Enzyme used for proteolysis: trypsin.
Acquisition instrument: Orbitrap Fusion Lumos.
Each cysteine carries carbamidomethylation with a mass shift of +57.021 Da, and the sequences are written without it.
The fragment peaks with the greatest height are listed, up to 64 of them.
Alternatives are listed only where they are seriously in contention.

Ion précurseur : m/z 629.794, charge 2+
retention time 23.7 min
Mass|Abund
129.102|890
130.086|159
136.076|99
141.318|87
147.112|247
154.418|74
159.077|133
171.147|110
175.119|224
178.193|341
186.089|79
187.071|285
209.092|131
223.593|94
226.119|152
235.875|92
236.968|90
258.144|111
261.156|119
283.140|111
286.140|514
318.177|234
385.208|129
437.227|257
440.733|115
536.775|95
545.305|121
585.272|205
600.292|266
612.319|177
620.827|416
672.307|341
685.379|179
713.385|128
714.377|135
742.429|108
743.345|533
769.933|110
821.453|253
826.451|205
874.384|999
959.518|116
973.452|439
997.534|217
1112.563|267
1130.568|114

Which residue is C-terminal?
Arginine, R.

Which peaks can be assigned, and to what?
m/z 175.119: y1
m/z 585.272: y5
m/z 672.307: y6
m/z 743.345: y7
m/z 874.384: y8
m/z 973.452: y9
m/z 187.071: b2
m/z 286.140: b3
m/z 385.208: b4
m/z 159.077: a2
m/z 258.144: a3

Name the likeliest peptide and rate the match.
GEVVMASSAHDR
Estimated probability: 0.99
Probably co-isolated: KGNHYILNGNK, 2+, precursor 629.34. Ions: y1 147.112, y2 261.156, y3 318.177, b4 437.227, y5 545.305, b5 600.292, y7 821.453